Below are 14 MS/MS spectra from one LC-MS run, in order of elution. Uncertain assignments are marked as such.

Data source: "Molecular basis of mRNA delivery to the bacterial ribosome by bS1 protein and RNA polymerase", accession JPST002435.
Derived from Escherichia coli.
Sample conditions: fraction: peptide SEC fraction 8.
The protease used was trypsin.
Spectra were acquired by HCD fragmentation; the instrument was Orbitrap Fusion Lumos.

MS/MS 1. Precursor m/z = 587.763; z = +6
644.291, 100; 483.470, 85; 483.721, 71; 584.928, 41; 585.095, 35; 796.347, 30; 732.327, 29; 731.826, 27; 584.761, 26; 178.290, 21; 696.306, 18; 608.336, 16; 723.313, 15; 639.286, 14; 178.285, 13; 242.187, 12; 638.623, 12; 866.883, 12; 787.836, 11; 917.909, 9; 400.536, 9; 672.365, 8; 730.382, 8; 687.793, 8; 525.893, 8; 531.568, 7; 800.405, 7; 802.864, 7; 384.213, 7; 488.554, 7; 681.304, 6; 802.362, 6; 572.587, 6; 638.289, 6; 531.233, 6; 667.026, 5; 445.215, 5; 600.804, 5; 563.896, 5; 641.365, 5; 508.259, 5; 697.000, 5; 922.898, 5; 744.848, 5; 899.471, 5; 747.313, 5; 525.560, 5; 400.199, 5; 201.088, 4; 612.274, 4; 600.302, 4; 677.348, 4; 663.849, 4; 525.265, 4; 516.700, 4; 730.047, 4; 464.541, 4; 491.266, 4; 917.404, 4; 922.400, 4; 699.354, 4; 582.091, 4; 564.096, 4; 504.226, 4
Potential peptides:
  RM(+15.99)AEENKWTDNAEPTEDSSDYHVTTSQHAR	highly likely, 90%
Peak identities: int. AE at 201.088 | int. YHV at 400.199 | y10(3+) at 400.536 | b11(3+) at 464.541 | b4 at 504.226 | b13(3+) at 531.233 | b13(3+)+i at 531.568 | prec-18(6+) at 584.761 | prec-17(6+) at 584.928 | prec-17(6+)+i at 585.095 | y10(2+) at 600.302 | y10(2+)+i at 600.804 | b10(2+) at 639.286 | y17(3+) at 644.291 | b11-17(2+) at 687.793 | b11(2+) at 696.306 | y6 at 699.354 | b12-17(2+) at 723.313 | b12(2+) at 731.826 | b12(2+)+i at 732.327 | y13(2+) at 744.848 | b6 at 747.313 | b13-17(2+) at 787.836 | b13(2+) at 796.347 | y7 at 800.405 | y14(2+) at 802.362 | y14(2+)+i at 802.864 | y15(2+) at 866.883 | y8 at 899.471 | y16(2+) at 917.404

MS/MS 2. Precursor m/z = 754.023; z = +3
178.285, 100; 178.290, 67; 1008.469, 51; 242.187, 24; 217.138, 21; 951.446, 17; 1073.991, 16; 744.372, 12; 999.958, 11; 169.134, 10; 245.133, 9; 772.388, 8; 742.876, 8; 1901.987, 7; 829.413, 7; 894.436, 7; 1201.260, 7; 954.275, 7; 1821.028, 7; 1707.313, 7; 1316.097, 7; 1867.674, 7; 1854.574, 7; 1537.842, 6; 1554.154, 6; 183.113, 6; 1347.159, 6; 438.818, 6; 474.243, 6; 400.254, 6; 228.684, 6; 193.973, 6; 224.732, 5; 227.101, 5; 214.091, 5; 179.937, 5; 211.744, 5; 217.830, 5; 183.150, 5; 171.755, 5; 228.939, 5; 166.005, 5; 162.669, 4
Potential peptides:
  IMNDENFQHGGTNIHYLEK	highly likely, 90%
Peak identities: a2 at 217.138 | b2 at 245.133 | y13(2+) at 772.388 | y14(2+) at 829.413 | y16(2+) at 951.446 | y17-17(2+) at 999.958 | y17(2+) at 1008.469 | y18(2+) at 1073.991

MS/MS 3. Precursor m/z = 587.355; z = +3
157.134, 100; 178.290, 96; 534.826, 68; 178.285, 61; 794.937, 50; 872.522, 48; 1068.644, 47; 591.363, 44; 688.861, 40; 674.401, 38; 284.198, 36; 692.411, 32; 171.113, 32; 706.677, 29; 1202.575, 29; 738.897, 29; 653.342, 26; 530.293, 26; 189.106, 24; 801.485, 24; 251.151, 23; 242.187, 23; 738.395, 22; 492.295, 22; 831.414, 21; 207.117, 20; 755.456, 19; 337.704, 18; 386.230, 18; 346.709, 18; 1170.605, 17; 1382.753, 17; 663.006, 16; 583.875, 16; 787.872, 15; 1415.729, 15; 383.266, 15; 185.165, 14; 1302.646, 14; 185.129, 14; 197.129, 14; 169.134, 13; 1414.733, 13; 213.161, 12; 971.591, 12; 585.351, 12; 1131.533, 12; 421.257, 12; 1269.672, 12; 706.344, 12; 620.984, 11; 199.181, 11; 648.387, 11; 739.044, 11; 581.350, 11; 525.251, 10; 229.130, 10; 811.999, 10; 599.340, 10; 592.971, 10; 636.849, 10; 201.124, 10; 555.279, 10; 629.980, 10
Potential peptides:
  HLAVAVTPVAGQLDLKK	almost certain, 99%
Peak identities: b2 at 251.151 | int. LAV at 284.198 | b7-18(2+) at 337.704 | b7(2+) at 346.709 | b8-18(2+) at 386.230 | b4 at 421.257 | b5 at 492.295 | y10(2+) at 534.826 | prec-18(3+) at 581.350 | y11(2+) at 585.351 | b6 at 591.363 | b7-18 at 674.401 | b7 at 692.411 | y15(2+) at 755.456 | y7 at 801.485 | y16(2+) at 811.999 | y8 at 872.522 | y9 at 971.591 | y10 at 1068.644

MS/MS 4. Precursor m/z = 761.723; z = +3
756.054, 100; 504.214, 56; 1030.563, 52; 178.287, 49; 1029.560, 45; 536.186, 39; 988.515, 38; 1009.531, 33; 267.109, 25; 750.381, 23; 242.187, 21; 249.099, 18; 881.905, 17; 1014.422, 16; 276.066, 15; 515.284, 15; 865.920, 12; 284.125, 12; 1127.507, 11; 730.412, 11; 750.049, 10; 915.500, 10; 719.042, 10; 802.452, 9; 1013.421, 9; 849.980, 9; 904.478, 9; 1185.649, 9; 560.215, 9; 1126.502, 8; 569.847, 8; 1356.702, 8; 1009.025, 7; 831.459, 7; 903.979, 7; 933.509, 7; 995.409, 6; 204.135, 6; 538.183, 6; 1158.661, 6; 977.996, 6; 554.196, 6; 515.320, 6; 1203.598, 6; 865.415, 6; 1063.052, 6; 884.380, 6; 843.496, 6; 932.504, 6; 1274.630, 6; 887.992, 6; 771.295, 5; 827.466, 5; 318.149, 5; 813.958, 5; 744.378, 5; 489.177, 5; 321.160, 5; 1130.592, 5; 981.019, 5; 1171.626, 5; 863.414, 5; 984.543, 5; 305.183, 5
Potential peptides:
  EHGMMANIEIKPTTGTGPLTGK	almost certain, 99%
Peak identities: y2 at 204.135 | b2-18 at 249.099 | b2 at 267.109 | y3 at 305.183 | y11(2+) at 515.284 | y5 at 515.320 | y8 at 730.412 | prec-17(3+) at 756.054 | b7 at 771.295 | y16(2+) at 813.958 | y9 at 831.459 | b8 at 884.380 | y10 at 932.504 | y10+i at 933.509 | b9-18 at 995.409 | y20(2+) at 1009.025 | b9 at 1013.421 | y11 at 1029.560 | y11+i at 1030.563 | b10 at 1126.502 | b10+i at 1127.507

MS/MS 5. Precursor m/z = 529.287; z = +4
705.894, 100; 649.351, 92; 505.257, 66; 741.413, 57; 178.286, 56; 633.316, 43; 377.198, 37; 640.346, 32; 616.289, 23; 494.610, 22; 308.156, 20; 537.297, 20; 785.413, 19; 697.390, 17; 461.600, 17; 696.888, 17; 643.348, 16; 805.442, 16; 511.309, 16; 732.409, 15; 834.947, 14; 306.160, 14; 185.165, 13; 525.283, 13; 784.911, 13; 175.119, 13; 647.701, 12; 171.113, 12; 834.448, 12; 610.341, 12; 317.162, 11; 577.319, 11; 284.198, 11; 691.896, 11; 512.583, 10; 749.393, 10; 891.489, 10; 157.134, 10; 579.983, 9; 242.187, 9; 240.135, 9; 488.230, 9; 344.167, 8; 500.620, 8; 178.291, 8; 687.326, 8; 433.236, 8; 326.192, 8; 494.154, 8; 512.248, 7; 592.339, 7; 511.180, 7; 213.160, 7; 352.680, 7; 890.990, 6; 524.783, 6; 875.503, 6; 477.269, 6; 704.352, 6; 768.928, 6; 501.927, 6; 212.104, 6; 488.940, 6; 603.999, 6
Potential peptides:
  EKVVEHPHILDIAQQAMR	highly likely, 90%
Peak identities: y1 at 175.119 | b2-18 at 240.135 | y2 at 306.160 | y5(2+) at 317.162 | y6-17(2+) at 344.167 | y6(2+) at 352.680 | y3 at 377.198 | b11(3+) at 433.236 | y4-17 at 488.230 | b13(3+) at 494.610 | y4 at 505.257 | prec-18(4+) at 524.783 | b14(3+) at 537.297 | b15(3+) at 579.983 | y5-17 at 616.289 | y5 at 633.316 | b11-18(2+) at 640.346 | b11(2+) at 649.351 | y6-17 at 687.326 | y6 at 704.352 | b12(2+) at 705.894 | b13-18(2+) at 732.409 | b13(2+) at 741.413 | b14(2+) at 805.442

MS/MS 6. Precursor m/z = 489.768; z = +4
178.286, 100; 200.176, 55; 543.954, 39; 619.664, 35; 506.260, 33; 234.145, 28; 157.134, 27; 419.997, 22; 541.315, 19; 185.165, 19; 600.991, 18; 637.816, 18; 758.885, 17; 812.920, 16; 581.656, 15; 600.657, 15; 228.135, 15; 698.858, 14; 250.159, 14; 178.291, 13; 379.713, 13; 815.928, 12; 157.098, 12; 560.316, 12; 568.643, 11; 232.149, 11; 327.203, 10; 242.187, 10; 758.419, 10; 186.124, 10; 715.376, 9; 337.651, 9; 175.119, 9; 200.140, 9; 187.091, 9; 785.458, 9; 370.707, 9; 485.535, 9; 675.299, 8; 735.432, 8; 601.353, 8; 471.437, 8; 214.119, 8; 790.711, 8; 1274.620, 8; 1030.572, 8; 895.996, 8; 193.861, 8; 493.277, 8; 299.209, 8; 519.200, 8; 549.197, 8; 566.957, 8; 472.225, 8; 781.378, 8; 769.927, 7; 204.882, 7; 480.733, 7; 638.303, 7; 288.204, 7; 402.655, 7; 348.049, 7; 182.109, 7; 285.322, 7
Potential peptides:
  VGGLLGGKPGVTVFHMGDSK	highly likely, 90%
Peak identities: b2 at 157.098 | a3 at 186.124 | b3 at 214.119 | int. GGL at 228.135 | y2 at 234.145 | a4 at 299.209 | b4 at 327.203 | y6(2+) at 337.651 | y15(3+) at 506.260 | y16(3+) at 543.954 | y18(3+) at 600.657 | y18(3+)+i at 600.991 | y19(3+) at 619.664 | y12(2+) at 637.816 | y15(2+) at 758.885 | y12 at 1274.620

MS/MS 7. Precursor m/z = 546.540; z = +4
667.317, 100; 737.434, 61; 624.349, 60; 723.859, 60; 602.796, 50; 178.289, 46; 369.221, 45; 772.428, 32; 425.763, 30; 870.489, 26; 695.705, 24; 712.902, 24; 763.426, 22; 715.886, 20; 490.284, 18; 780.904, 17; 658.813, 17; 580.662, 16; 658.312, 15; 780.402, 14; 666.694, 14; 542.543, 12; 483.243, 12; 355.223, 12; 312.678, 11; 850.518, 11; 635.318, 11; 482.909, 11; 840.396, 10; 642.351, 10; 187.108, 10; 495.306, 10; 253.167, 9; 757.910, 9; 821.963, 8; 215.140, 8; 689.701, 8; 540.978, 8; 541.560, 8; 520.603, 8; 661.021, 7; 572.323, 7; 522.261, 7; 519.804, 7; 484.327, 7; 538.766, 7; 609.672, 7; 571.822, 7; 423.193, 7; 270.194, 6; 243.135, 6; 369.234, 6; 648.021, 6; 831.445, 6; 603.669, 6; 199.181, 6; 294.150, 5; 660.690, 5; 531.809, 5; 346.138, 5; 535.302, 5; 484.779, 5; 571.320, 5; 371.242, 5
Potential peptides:
  LRPGAELLEGAHVGNFVEM(+15.99)K	almost certain, 99%
Peak identities: int. EL-28 at 215.140 | int. EL at 243.135 | b2-17 at 253.167 | b2 at 270.194 | y2 at 294.150 | b6(2+) at 312.678 | b7(2+) at 369.221 | y3 at 423.193 | b8(2+) at 425.763 | y13(3+) at 482.909 | y13(3+)+i at 483.243 | b9(2+) at 490.284 | b5 at 495.306 | y14(3+) at 520.603 | y4 at 522.261 | y9(2+) at 538.766 | y11(2+) at 602.796 | b6 at 624.349 | y12-64(2+) at 635.318 | y12-18(2+) at 658.312 | y12-18(2+)+i at 658.813 | y12(2+) at 667.317 | y13(2+) at 723.859 | b7 at 737.434 | b15(2+) at 757.910 | y14(2+) at 780.402 | y14(2+)+i at 780.904 | b16(2+) at 831.445 | y7 at 840.396 | b8 at 850.518

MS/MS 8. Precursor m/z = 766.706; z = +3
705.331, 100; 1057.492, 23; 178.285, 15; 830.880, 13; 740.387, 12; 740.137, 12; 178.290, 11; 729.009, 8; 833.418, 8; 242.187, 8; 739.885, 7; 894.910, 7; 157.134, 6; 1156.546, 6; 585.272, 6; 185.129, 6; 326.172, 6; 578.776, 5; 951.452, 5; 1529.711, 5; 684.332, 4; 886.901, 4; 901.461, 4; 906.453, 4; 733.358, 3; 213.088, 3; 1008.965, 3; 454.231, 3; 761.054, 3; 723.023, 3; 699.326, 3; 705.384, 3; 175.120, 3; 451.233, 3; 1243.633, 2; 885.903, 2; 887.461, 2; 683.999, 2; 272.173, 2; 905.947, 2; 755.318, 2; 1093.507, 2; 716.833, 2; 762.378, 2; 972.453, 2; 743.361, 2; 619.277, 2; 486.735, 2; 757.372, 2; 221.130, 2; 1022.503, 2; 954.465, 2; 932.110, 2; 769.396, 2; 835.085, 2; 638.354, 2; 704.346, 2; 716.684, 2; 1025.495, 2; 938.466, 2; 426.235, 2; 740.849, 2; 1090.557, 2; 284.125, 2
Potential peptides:
  IAPDLQMPFEPSHENM(+15.99)ANLK	highly likely, 90%
Peak identities: a2 at 157.134 | b2 at 185.129 | y2-18 at 242.187 | int. APD at 284.125 | int. PDL at 326.172 | int. PDLQ at 454.231 | y8(2+) at 486.735 | y10(2+) at 578.776 | int. PDLQM at 585.272 | b6 at 638.354 | y18(3+) at 705.331 | y12(2+) at 716.833 | y19(3+) at 729.009 | b7 at 769.396 | y14(2+) at 830.880 | y15-18(2+) at 885.903 | y15(2+) at 894.910 | y16(2+) at 951.452 | y8 at 972.453 | y17(2+) at 1008.965 | y18-64(2+) at 1025.495 | y18(2+) at 1057.492 | y10 at 1156.546 | y13 at 1529.711

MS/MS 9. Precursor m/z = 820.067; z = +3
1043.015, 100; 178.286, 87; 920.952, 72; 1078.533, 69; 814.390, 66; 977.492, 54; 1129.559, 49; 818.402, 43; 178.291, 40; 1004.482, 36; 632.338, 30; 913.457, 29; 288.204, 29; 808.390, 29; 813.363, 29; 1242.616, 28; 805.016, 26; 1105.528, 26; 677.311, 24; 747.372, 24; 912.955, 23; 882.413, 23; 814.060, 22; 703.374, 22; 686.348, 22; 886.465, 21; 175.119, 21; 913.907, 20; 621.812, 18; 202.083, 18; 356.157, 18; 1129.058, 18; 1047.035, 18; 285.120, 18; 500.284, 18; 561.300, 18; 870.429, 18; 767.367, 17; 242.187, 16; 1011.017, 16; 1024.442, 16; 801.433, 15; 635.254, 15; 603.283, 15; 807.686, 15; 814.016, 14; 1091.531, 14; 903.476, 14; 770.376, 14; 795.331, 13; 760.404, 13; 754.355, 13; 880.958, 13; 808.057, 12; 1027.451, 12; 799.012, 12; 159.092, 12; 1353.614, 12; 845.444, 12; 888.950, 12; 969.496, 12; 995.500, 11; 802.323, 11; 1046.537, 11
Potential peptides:
  NSTAMLTTFNEVNM(+15.99)KPIM(+15.99)DLR	highly likely, 90%
Peak identities: y1 at 175.119 | b2 at 202.083 | b3-18 at 285.120 | y2 at 288.204 | b4-18 at 356.157 | y6 at 760.404 | prec-18(3+) at 814.060 | prec-17(3+) at 814.390 | y14(2+) at 870.429 | y15-64(2+) at 888.950 | y15(2+) at 920.952 | y16(2+) at 977.492 | y17-64(2+) at 1011.017 | y17(2+) at 1043.015 | y18-64(2+) at 1046.537 | y18-64(2+)+i at 1047.035 | y18(2+) at 1078.533 | y19(2+) at 1129.058

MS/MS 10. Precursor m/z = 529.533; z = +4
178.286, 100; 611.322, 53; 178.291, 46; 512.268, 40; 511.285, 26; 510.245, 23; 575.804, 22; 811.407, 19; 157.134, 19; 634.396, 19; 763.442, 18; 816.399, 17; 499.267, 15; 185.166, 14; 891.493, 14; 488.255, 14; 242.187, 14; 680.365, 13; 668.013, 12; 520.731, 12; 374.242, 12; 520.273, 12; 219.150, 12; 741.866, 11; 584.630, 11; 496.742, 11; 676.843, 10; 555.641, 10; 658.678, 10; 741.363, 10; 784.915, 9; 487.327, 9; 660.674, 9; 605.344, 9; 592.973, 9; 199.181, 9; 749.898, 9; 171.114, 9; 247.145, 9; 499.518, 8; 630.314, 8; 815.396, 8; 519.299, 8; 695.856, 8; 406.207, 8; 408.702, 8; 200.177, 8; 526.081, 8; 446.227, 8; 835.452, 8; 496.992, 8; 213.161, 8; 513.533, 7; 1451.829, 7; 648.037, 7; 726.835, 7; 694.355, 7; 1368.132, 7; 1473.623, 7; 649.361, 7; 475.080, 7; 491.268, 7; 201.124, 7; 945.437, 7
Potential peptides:
  KIIHPM(+15.99)GEIDAMEFLINK	highly likely, 90%
Peak identities: b2 at 242.187 | y3 at 374.242 | y4 at 487.327 | prec-64(4+) at 513.533 | b10(2+) at 575.804 | b11(2+) at 611.322 | y5 at 634.396 | b12(2+) at 676.843 | b13(2+) at 741.363 | b13(2+)+i at 741.866 | y6 at 763.442

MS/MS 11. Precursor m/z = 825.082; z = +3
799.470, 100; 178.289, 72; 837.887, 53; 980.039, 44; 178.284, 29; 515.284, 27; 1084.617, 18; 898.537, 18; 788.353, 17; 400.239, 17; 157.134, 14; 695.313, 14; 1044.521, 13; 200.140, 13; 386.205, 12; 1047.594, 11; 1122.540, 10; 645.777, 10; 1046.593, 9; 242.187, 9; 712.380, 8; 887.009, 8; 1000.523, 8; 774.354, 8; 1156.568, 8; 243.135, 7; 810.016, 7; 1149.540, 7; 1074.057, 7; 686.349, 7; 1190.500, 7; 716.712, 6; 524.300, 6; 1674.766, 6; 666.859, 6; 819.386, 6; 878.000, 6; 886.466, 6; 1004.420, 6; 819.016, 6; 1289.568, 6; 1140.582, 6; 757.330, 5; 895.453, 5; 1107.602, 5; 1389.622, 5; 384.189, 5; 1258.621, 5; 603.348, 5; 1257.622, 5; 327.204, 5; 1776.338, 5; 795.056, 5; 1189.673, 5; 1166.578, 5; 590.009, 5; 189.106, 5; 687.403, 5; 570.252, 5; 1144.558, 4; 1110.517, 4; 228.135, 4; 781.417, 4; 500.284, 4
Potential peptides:
  GKAEPGDKTMC(+57.02)DVWVPVVESLR	highly likely, 90%
Peak identities: b4 at 386.205 | y7(2+) at 400.239 | y5 at 603.348 | b12(2+) at 645.777 | b13(2+) at 695.313 | b14(2+) at 788.353 | y7 at 799.470 | b15(2+) at 837.887 | y8 at 898.537 | y18(2+) at 1044.521 | y9 at 1084.617 | y20(2+) at 1144.558 | b13 at 1389.622 | b15 at 1674.766

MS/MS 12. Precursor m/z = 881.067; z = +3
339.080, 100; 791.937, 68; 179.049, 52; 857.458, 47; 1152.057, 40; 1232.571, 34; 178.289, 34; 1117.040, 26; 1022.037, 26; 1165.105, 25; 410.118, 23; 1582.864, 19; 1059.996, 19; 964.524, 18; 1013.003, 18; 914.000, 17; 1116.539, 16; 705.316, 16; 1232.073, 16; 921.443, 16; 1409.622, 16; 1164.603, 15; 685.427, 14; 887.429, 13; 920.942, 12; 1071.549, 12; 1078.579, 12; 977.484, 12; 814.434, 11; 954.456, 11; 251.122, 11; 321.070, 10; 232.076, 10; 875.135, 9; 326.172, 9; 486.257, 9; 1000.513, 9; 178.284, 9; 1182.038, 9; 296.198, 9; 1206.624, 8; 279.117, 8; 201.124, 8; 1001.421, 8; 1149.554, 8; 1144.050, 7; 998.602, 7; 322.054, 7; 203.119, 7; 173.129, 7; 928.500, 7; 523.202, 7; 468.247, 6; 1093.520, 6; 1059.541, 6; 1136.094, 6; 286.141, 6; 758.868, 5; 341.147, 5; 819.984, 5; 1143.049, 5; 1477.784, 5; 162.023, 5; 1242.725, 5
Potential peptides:
  FMPLDTENGQVPERLDFELAC(+57.02)C(+57.02)	highly likely, 90%
Peak identities: y1 at 179.049 | a2 at 251.122 | b2 at 279.117 | y2-18 at 321.070 | int. PLD at 326.172 | y2 at 339.080 | y3 at 410.118 | y4 at 523.202 | b18(2+) at 1059.996 | b19(2+) at 1116.539 | b19(2+)+i at 1117.040 | b20-18(2+) at 1143.049 | b20(2+) at 1152.057 | y20(2+) at 1182.038 | b21(2+) at 1232.073 | b11 at 1232.571 | y11 at 1409.622
Probable co-eluting peptide: LSLGDLDTLMPQDMINAKPISAAVK (3+), giving b2 at 201.124 | b5 at 486.257 | y7 at 685.427 | b9 at 928.500 | y10 at 998.602 | b10 at 1059.541 | y12 at 1242.725 | y15 at 1582.864

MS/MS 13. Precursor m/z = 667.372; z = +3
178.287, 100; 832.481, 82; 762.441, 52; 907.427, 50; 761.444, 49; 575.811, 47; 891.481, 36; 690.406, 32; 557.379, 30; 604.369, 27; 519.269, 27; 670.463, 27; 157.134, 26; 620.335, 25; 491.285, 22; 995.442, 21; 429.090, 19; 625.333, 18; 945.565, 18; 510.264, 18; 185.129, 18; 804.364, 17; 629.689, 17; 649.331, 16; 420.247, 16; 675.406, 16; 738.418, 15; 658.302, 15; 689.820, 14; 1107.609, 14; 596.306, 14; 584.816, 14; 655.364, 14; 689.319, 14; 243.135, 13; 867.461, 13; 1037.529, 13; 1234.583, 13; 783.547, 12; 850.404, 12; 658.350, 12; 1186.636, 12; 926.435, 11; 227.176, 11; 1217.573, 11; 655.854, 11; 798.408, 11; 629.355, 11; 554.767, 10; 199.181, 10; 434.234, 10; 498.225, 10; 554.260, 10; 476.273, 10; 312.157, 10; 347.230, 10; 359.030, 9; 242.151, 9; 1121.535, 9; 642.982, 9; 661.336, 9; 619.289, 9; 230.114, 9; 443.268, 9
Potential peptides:
  AAVLMESQMQQLIGILVR	about even, 60%
  none of these	about even, 40%
Peak identities: b3 at 242.151 | y5 at 557.379 | y6 at 670.463 | y7 at 783.547 | b11 at 1217.573

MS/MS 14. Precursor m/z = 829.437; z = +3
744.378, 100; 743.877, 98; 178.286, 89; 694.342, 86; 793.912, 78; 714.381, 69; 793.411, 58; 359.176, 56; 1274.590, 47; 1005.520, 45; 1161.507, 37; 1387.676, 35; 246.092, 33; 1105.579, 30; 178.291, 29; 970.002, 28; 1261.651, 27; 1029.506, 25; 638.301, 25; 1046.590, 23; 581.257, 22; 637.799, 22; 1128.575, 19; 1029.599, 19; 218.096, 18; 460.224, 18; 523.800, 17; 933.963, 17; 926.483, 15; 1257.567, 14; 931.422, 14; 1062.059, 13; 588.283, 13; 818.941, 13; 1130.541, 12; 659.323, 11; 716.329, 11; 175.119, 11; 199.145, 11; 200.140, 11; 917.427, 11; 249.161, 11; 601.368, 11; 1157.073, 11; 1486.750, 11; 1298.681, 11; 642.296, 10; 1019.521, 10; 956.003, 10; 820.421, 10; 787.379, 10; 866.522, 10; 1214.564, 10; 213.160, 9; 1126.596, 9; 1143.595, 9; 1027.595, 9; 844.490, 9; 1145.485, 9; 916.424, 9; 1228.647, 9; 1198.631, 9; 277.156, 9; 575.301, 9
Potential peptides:
  LYSIASSQAEVENEVHVTVGVVR	highly likely, 90%
Peak identities: y1 at 175.119 | a2 at 249.161 | b2 at 277.156 | y15(2+) at 818.941 | y8 at 866.522 | y17(2+) at 926.483 | y18(2+) at 970.002 | y19(2+) at 1005.520 | y20(2+) at 1062.059 | y21(2+) at 1105.579